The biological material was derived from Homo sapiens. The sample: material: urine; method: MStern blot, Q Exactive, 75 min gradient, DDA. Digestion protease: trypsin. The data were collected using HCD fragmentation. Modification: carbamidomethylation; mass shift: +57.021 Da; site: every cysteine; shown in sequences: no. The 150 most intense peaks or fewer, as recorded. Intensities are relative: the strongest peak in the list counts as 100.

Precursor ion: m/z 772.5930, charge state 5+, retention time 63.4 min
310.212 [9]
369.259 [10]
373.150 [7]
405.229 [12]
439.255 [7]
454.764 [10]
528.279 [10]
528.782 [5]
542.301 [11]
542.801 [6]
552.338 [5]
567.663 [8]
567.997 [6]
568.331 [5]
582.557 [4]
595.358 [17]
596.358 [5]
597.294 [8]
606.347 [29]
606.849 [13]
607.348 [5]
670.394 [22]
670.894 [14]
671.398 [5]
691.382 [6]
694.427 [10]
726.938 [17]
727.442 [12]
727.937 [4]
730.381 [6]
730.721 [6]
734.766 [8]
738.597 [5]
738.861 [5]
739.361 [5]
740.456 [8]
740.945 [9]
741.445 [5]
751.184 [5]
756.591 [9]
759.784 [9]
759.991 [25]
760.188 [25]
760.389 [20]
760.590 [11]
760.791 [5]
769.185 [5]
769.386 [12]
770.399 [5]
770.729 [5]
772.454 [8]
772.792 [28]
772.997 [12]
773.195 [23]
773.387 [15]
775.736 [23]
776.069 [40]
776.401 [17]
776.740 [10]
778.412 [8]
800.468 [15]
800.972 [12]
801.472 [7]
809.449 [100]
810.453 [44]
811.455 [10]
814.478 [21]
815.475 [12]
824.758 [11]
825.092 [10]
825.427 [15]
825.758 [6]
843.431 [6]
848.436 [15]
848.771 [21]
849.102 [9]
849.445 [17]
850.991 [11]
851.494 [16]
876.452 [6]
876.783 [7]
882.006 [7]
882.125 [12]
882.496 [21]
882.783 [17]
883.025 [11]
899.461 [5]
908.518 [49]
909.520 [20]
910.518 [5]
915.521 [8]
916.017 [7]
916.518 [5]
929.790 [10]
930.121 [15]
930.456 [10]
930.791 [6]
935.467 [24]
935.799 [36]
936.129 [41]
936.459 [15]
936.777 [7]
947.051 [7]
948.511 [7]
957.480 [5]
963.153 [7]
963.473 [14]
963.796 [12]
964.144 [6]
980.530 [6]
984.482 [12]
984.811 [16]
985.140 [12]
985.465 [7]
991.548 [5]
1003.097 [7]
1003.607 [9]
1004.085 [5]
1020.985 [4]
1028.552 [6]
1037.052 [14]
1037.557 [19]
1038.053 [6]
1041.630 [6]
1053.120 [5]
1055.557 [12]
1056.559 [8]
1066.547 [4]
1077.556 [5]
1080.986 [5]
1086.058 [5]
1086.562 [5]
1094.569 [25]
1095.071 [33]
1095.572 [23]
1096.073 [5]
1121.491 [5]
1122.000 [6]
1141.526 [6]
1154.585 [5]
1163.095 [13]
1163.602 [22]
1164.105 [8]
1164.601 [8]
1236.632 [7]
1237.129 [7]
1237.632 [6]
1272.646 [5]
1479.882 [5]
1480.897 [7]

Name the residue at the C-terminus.
R = arginine.

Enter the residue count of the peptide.
31 residues in total.

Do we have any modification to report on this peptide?
Yes, namely oxidation on M9.

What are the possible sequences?
1) LVRPEVDVM[Oxidation]CTAFHDNEETFLKKYLYEIARR 0.99

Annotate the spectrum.
- 369.259: b(3)
- 405.229: b(7)++
- 454.764: b(8)++
- 528.279: b(9)++
- 528.782: b(9)++ M+1
- 542.301: y(8)++
- 542.801: y(8)++ M+1
- 567.663: y(13)+++
- 567.997: y(13)+++ M+1
- 568.331: y(13)+++ M+2
- 595.358: b(5)
- 596.358: b(5) M+1
- 606.347: y(9)++
- 606.849: y(9)++ M+1
- 607.348: y(9)++ M+2
- 670.394: y(10)++
- 670.894: y(10)++ M+1
- 671.398: y(10)++ M+2
- 694.427: b(6)
- 726.938: y(11)++
- 727.442: y(11)++ M+1
- 727.937: y(11)++ M+2
- 769.185: parent-NH3^5
- 769.386: parent-NH3^5 M+1
- 775.736: y(18)+++
- 776.069: y(18)+++ M+1
- 776.401: y(18)+++ M+2
- 776.740: y(18)+++ M+3
- 800.468: y(12)++
- 800.972: y(12)++ M+1
- 801.472: y(12)++ M+2
- 809.449: b(7)
- 810.453: b(7) M+1
- 811.455: b(7) M+2
- 824.758: y(19)+++
- 825.092: y(19)+++ M+1
- 825.427: y(19)+++ M+2
- 825.758: y(19)+++ M+3
- 848.436: y(20)+++
- 848.771: y(20)+++ M+1
- 849.102: y(20)+++ M+2
- 850.991: y(13)++
- 851.494: y(13)++ M+1
- 882.125: y(21)+++
- 908.518: b(8)
- 909.520: b(8) M+1
- 910.518: b(8) M+2
- 915.521: y(14)++
- 916.017: y(14)++ M+1
- 916.518: y(14)++ M+2
- 935.467: y(22)+++
- 935.799: y(22)+++ M+1
- 936.129: y(22)+++ M+2
- 936.459: y(22)+++ M+3
- 984.482: y(23)+++
- 984.811: y(23)+++ M+1
- 985.140: y(23)+++ M+2
- 1028.552: y(16)-NH3++
- 1037.052: y(16)++
- 1037.557: y(16)++ M+1
- 1038.053: y(16)++ M+2
- 1055.557: b(9)
- 1056.559: b(9) M+1
- 1066.547: y(8)-NH3
- 1086.058: y(17)-NH3++
- 1086.562: y(17)-NH3++ M+1
- 1094.569: y(17)++
- 1095.071: y(17)++ M+1
- 1095.572: y(17)++ M+2
- 1096.073: y(17)++ M+3
- 1121.491: b(19)-H2O++
- 1122.000: b(19)-H2O++ M+1
- 1154.585: y(18)-NH3++
- 1163.095: y(18)++
- 1163.602: y(18)++ M+1
- 1164.105: y(18)++ M+2
- 1164.601: y(18)++ M+3
- 1236.632: y(19)++
- 1237.129: y(19)++ M+1
- 1237.632: y(19)++ M+2

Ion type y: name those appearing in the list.
y8, y9, y10, y11, y12, y13, y14, y16, y17, y18, y19, y20, y21, y22 and y23.